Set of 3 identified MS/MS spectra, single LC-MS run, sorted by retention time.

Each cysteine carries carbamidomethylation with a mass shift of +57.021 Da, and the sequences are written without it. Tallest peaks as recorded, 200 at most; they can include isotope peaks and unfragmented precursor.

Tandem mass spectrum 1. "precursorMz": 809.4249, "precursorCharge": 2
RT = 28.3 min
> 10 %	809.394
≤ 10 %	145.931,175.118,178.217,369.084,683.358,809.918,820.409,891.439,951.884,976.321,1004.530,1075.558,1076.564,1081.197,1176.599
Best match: AELQTALAHTQHAAR
Posterior probability: 90%
Protein match: Golgin subfamily A member 2 (GOLGA2, Q08379)
Labelled peaks: 175.118 [y1] | 683.358 [y6] | 820.409 [y7] | 891.439 [y8] | 1004.530 [y9] | 1075.558 [y10] | 1176.599 [y11] | 1076.564 [y10 isotope]

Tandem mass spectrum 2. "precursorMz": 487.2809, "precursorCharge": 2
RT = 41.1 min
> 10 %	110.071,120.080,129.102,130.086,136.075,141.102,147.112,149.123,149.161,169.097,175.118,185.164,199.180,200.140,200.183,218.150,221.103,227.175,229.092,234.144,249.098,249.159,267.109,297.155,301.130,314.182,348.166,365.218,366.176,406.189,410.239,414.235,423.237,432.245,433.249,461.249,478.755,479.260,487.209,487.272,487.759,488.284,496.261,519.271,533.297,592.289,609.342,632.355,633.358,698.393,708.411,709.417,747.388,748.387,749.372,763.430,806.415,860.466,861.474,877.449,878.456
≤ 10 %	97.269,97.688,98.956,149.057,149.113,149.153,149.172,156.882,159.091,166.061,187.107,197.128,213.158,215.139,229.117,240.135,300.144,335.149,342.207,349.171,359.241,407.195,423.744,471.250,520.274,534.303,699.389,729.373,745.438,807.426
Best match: LLDVTPTSK
Posterior probability: 99%
Protein match: Cone cGMP-specific 3',5'-cyclic phosphodiesterase subunit alpha' (PDE6C, P51160)
Labelled peaks: 147.112 [y1] | 234.144 [y2] | 432.245 [y4] | 533.297 [y5] | 632.355 [y6] | 747.388 [y7] | 860.466 [y8] | 227.175 [b2] | 342.207 [b3] | 129.102 [y1-H2O] | 130.086 [y1-NH3] | 414.235 [y4-H2O] | 729.373 [y7-H2O] | 199.180 [a2] | 200.183 [a2 isotope] | 433.249 [y4 isotope] | 534.303 [y5 isotope] | 633.358 [y6 isotope] | 748.387 [y7 isotope] | 861.474 [y8 isotope]

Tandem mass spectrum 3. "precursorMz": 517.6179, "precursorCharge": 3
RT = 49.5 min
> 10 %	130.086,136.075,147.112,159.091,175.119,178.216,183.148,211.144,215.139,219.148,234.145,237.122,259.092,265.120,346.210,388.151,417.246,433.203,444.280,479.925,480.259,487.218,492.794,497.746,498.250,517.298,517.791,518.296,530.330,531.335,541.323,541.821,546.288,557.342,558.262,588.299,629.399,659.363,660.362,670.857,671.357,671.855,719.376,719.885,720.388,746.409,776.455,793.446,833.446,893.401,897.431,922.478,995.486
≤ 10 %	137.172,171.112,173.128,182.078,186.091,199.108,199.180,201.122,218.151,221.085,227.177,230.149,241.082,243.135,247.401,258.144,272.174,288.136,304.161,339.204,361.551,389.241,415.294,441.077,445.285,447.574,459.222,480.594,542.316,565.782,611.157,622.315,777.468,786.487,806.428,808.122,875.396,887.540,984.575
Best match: IPPLQADKEDPISK
Posterior probability: 90%
Protein match: Retinoid isomerohydrolase (RPE65, Q16518)
Labelled peaks: 147.112 [y1] | 234.145 [y2] | 444.280 [y4] | 565.782 [y10++] | 670.857 [y12++] | 447.574 [y12+++] | 719.376 [y13++] | 479.925 [y13+++] | 211.144 [b2] | 659.363 [b12++] | 130.086 [y1-NH3] | 183.148 [a2] | 339.204 [internal PLQ] | 622.315 [internal PPLQAD] | 445.285 [y4 isotope] | 480.259 [y13+++ isotope] | 480.594 [y13+++ 2nd isotope] | 671.357 [y12++ isotope] | 671.855 [y12++ 2nd isotope]

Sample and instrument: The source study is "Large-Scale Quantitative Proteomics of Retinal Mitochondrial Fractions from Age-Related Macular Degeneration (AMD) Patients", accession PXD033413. The sample was taken from Homo sapiens. Label-free quantitative proteomics of organelle (mitochondria)-enriched fractions of retinal pigment epithelium from human donor eyes, comparing donors without AMD (Minnesota Grading System stage 1) with donors with early AMD (stage 2). The aim is to find dysregulation of the RPE mitochondrial proteome during the transition from healthy aging to early AMD. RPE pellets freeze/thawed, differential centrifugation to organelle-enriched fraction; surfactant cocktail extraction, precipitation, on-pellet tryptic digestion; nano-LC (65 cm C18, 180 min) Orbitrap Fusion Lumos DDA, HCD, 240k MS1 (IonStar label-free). The sample: material: retinal pigment epithelium, organelle-enriched fraction; clinical group: early AMD (Minnesota Grading System stage 2). Enzyme used for proteolysis: trypsin. Instrument: Orbitrap Fusion Lumos.